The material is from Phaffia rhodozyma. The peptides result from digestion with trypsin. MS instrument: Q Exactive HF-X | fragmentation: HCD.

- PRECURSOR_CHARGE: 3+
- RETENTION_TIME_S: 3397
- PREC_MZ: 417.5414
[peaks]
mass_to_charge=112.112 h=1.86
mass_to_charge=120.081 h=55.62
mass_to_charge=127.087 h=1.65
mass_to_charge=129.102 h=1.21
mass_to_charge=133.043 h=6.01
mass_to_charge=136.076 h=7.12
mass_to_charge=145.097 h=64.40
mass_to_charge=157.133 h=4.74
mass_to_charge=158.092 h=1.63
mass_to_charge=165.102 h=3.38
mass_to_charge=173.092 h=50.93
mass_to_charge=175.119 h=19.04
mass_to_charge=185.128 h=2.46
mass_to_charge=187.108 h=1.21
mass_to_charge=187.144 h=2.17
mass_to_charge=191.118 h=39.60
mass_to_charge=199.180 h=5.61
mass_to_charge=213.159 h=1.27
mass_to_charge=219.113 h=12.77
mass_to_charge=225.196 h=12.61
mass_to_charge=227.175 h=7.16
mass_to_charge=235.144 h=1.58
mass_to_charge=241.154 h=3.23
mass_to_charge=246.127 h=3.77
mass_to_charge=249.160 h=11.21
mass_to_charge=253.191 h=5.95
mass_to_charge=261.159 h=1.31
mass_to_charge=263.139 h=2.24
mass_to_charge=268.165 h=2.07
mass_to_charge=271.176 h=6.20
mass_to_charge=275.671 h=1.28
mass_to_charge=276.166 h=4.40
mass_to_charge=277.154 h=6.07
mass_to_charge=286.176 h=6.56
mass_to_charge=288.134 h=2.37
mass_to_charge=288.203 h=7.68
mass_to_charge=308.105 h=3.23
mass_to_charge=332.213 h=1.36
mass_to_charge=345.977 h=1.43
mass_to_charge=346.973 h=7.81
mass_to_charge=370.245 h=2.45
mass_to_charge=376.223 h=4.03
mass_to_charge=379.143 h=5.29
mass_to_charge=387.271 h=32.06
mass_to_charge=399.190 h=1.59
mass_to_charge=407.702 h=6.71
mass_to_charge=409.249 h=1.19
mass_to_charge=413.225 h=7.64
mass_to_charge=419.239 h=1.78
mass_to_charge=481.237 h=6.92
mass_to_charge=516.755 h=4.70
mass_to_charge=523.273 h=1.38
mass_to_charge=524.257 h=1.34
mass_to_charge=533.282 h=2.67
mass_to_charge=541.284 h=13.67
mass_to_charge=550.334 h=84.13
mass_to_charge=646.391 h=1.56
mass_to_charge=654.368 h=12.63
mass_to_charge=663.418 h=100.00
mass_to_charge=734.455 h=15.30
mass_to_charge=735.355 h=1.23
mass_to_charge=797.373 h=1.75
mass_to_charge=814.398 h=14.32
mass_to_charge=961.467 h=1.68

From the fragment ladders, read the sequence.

Converting the precursor at m/z 417.5414 (3+) to neutral mass gives 1249.602 Da.

y ions: C-terminus first, starting mass water plus a proton (19.018):
y1 175.119: +156.101 = R
y2 276.166: +101.047 = T
y3 413.225: +137.059 = H
y4 541.284: +128.059 = Q
y5 654.368: +113.084 = L/I
y6 814.398: +160.030 = C(+57.02)
y7 961.467: +147.069 = F
Last y ion to whole peptide (MH+): 289.14 = an unread stretch

Sequence with mass gaps: [gap 289.14]FC(cam)LQHTR. Leu and Ile weigh the same, so both are written L.

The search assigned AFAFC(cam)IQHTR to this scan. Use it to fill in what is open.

The gap of 289.14 is AFA, calculated 289.143.
Its calculated mass is 1249.603 Da, and the precursor gives 1249.602.

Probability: 0.99
Identified fragments:
ion	m/z
imm. F	120.081
imm. C(cam)	133.043
y1-NH3+	158.092
y1+	175.119
a2+	191.118
b2+	219.113
y2+	276.166
int(AFC(cam))	379.143
y6-NH3++	399.190
y6++	407.702
y3+	413.225
y7++	481.237
y8++	516.755
y4-H2O+	523.273
y4-NH3+	524.257
y4+	541.284
y5+	654.368
y6-NH3+	797.373
y6+	814.398
y7+	961.467